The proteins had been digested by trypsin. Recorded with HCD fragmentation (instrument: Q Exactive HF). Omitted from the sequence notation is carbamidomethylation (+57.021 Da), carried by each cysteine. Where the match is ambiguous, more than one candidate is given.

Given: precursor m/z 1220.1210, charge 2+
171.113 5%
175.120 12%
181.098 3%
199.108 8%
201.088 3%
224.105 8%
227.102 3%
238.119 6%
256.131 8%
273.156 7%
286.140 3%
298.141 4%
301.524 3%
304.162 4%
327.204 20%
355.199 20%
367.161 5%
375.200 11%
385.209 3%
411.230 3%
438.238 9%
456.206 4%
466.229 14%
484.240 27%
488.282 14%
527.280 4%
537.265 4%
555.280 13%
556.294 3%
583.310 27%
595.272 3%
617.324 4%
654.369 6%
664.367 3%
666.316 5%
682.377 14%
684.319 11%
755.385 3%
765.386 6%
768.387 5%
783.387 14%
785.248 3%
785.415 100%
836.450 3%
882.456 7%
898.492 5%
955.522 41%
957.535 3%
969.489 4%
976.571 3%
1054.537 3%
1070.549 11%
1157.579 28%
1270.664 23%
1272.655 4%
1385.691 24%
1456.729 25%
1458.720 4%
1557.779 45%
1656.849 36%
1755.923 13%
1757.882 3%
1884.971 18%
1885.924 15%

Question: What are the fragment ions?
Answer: [(175.120, "y1"), (304.162, "y2"), (375.200, "y3"), (488.282, "y4"), (617.324, "y5"), (785.415, "y7"), (898.492, "y8"), (955.522, "y9"), (1070.549, "y10"), (1157.579, "y11"), (1270.664, "y12"), (1385.691, "y13"), (1456.729, "y14"), (1557.779, "y15"), (1656.849, "y16"), (1755.923, "y17"), (1884.971, "y18"), (201.088, "b2"), (298.141, "b3"), (456.206, "b5"), (555.280, "b6"), (684.319, "b7"), (783.387, "b8"), (882.456, "b9"), (1054.537, "b11"), (768.387, "y7-NH3"), (537.265, "b6-H2O"), (666.316, "b7-H2O"), (765.386, "b8-H2O"), (527.280, "a6"), (171.113, "int GI"), (181.098, "int PT-H2O"), (199.108, "int PT"), (227.102, "int EP"), (238.119, "int PTG-H2O"), (256.131, "int PTG"), (286.140, "int GVE"), (355.199, "int PTGV"), (385.209, "int GVEV"), (484.240, "int PTGVE"), (583.310, "int PTGVEV")]

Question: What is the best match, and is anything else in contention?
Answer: AEPTGVEVVTADLSDGIPAEIAER (prob. 99%)

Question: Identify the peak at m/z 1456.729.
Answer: m/z 1456.729 represents y14, namely the last 14 residues (ADLSDGIPAEIAER), charge 1+.

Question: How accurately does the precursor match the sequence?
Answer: Since the calculated m/z is 1220.1161, the error works out to +4.0 ppm.

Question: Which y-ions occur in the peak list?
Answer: y1, y2, y3, y4, y5, y7, y8, y9, y10, y11, y12, y13, y14, y15, y16, y17 and y18.

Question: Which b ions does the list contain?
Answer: b2, b3, b5, b6, b7, b8, b9 and b11.